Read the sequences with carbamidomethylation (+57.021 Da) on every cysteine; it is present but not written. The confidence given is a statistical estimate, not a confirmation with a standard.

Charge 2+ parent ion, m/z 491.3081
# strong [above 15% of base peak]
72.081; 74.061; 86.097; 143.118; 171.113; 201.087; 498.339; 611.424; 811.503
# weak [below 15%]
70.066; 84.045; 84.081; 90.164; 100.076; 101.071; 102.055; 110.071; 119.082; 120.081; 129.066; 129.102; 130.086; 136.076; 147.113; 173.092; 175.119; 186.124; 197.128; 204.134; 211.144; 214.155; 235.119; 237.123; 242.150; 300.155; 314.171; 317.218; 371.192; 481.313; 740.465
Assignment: AVAELPLLR
Posterior probability: 0.99
Other possibilities: n/a
Theoretical neutral mass: 980.6019 Da | Intensity explained: 79% | Bond coverage: 5 of 8 | Protein's organism: Taeniopygia guttata | Residues the ladder does not order: A1-V2, P6-L8
Annotation:
m/z 175.119: y1
m/z 498.339: y4
m/z 611.424: y5
m/z 740.465: y6
m/z 811.503: y7
m/z 171.113: b2
m/z 242.150: b3
m/z 371.192: b4
m/z 481.313: y4-NH3
m/z 143.118: a2
m/z 214.155: a3
m/z 173.092: internal AE-CO
m/z 201.087: internal AE
m/z 211.144: internal LP
m/z 300.155: internal VAE
m/z 314.171: internal AEL
m/z 70.066: immonium P
m/z 72.081: immonium V
m/z 84.045: immonium E-H2O
m/z 86.097: immonium L/I
m/z 102.055: immonium E

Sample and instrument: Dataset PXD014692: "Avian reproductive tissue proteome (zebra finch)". The sample analysed here came from Taeniopygia guttata. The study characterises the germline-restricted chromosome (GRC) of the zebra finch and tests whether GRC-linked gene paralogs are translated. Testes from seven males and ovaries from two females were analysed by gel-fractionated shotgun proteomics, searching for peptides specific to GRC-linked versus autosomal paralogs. Recorded for this sample: run type: fraction series; extract: RIPA buffer protein extract, SDS-PAGE in-gel tryptic digest. Proteins were digested with trypsin. The mass spectrometer used was Q Exactive, with HCD as the fragmentation method.